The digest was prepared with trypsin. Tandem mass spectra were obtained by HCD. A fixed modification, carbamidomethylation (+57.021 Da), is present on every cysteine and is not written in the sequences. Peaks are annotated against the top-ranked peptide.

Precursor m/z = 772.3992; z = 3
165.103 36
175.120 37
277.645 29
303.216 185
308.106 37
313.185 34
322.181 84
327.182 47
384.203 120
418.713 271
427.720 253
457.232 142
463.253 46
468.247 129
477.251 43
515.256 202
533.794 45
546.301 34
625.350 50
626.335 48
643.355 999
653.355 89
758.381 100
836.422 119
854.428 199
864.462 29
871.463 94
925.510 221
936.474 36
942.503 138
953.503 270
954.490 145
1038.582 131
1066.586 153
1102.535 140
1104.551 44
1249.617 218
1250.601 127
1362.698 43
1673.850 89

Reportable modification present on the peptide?
No modification to report.

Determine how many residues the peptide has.
Peptide length = 19 residues.

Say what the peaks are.
303.216 = y2 | 546.301 = y4 | 643.355 = y5 | 322.181 = y5²⁺ | 758.381 = y6 | 871.463 = y7 | 942.503 = y8 | 1102.535 = y9 | 1249.617 = y10 | 1362.698 = y11 | 457.232 = b3 | 277.645 = b4²⁺ | 653.355 = b5 | 327.182 = b5²⁺ | 384.203 = b6²⁺ | 854.428 = b7 | 427.720 = b7²⁺ | 953.503 = b8 | 477.251 = b8²⁺ | 1066.586 = b9 | 533.794 = b9²⁺ | 625.350 = y5-H2O | 626.335 = y5-NH3 | 836.422 = b7-H2O | 418.713 = b7-H2O²⁺ | 936.474 = b8-NH3 | 468.247 = b8-H2O²⁺ | 925.510 = a8 | 1038.582 = a9 | 308.106 = internal-FC

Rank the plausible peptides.
- RHYPVNSVIFCALDPQDRK [99%]

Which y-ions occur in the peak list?
y2, y4, y5, y6, y7, y8, y9, y10 and y11.

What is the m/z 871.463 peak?
Assignment for m/z 871.463: y7, i.e. the last 7 residues (LDPQDRK), charge 1+.

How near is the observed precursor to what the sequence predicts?
The error is +5.0 ppm, given a calculated m/z of 772.3953.

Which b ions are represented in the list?
b3, b4, b5, b6, b7, b8 and b9.